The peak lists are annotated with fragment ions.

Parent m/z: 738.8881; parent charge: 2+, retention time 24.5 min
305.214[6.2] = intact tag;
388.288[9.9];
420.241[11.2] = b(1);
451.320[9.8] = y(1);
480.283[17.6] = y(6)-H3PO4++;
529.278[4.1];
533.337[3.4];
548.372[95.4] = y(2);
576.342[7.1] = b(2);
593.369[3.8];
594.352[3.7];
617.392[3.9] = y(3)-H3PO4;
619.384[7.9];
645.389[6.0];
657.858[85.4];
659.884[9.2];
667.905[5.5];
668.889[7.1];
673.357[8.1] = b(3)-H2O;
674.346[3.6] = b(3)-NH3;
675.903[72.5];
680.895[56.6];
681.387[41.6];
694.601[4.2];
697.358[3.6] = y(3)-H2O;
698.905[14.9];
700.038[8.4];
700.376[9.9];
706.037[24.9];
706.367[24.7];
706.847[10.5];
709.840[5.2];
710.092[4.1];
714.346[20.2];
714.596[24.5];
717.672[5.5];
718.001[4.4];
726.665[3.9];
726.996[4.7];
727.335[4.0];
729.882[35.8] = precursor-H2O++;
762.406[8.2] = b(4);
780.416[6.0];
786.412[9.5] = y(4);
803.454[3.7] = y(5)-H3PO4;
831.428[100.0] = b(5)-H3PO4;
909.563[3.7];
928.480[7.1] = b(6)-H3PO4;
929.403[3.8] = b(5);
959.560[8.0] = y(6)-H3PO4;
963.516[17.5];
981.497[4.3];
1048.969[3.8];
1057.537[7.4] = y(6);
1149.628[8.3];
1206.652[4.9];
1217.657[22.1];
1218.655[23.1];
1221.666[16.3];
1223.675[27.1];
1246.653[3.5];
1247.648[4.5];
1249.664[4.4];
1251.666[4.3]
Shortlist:
1) (tmtpro)-DRDAS(ph)PK(tmtpro) [confident]
Mods: a TMTpro tag on the N-terminus, phosphorylation on S5 and a TMTpro tag on K7; Elemental formula: C47[13C]14H104N13[15N]4O22P; Calculated monoisotopic mass: 1475.7631 Da; Precursor mass error: -1.0 ppm; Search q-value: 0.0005; Species: Mus musculus; Observed mass: 1475.762 Da

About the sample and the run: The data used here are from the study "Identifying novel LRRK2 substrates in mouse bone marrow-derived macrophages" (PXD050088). The biological source of the sample is Mus musculus. Sample conditions: material: bone marrow-derived macrophages. The peptides come from proteins digested with trypsin. Setup: Orbitrap Eclipse, CID.